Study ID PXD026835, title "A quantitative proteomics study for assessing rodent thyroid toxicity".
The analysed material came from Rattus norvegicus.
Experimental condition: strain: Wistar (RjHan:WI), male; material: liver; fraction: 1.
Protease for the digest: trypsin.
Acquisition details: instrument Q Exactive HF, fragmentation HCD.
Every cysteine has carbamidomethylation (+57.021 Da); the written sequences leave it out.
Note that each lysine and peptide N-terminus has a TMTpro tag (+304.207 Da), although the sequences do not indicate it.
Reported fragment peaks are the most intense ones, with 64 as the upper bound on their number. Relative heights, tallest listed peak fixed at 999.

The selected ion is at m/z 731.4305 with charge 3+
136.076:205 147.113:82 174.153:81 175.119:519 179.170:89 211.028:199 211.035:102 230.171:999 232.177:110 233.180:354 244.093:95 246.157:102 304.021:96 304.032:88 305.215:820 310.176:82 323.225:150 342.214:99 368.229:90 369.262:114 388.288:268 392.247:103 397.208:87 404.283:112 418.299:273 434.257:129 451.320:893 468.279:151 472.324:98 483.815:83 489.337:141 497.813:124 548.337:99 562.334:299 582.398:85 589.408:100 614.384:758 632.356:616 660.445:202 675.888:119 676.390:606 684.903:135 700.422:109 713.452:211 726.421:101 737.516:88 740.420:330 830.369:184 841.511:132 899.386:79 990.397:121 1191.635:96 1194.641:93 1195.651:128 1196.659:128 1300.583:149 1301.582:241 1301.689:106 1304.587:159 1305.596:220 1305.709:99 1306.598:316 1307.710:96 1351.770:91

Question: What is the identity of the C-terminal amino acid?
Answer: Lysine [K].

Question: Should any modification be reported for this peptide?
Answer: No, there is none to report.

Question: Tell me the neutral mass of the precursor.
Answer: From (m/z − 1.00728) × 3 we get 2191.270 Da.

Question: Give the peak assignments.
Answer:
451.320 → y1
614.384 → y2
713.452 → y3
841.511 → y4
737.516 → b1
369.262 → b1++
497.813 → b4++
562.334 → b5++
1351.770 → b7
676.390 → b7++
740.420 → b8++
136.076 → Imm-Y
305.215 → tag ion

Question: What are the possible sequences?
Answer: KAGEELDQVYK
Confidence: secure

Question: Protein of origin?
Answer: Carotenoid-cleaving dioxygenase, mitochondrial (Bco2, A3KN98), residues 344 to 354; number of other genes with the same peptide: 2.

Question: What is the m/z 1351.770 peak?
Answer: m/z 1351.770 is b7: the first 7 residues (KAGEELD), charge 1+.